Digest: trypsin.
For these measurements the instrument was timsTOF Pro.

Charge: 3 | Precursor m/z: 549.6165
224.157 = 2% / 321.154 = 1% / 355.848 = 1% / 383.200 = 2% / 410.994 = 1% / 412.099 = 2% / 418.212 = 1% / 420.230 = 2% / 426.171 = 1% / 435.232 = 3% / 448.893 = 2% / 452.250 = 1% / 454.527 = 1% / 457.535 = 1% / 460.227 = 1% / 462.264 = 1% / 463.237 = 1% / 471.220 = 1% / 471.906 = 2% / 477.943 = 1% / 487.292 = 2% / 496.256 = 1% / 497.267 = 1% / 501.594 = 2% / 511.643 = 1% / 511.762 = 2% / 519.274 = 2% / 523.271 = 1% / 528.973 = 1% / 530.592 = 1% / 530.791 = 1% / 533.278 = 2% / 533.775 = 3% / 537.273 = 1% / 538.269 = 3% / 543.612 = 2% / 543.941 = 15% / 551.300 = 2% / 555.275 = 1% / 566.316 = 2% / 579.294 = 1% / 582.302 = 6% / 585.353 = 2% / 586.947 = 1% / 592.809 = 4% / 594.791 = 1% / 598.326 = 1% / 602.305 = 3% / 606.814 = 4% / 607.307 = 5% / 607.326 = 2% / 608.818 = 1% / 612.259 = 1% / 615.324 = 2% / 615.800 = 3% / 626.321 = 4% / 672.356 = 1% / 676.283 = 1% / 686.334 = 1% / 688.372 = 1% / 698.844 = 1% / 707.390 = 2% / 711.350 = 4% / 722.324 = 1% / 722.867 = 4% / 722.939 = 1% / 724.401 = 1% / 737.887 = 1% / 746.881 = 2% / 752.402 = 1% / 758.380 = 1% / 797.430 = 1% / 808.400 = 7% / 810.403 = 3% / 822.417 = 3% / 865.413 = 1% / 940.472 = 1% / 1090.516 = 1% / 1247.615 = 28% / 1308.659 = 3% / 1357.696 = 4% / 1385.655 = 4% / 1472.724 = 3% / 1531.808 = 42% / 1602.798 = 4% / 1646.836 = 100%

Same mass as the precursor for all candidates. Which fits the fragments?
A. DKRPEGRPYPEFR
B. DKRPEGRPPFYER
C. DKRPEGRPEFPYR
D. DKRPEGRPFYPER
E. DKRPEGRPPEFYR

C, peptide DKRPEGRPEFPYR.

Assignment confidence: 99%
Identified fragments:
mz,ion
321.154,y2-NH3
383.200,b3-NH3
418.212,y3-NH3
420.230,b7²⁺
435.232,y3
471.220,int PEFP
533.278,b9²⁺
533.775,b9²⁺ 13C
543.612,precursor-H2O³⁺
543.941,precursor-NH3³⁺
582.302,y4
598.326,a5
606.814,b10²⁺
615.800,y10-NH3²⁺
626.321,b5
711.350,y5
808.400,y6
822.417,b7-NH3
1247.615,y10
1472.724,b12
1531.808,y12
1646.836,precursor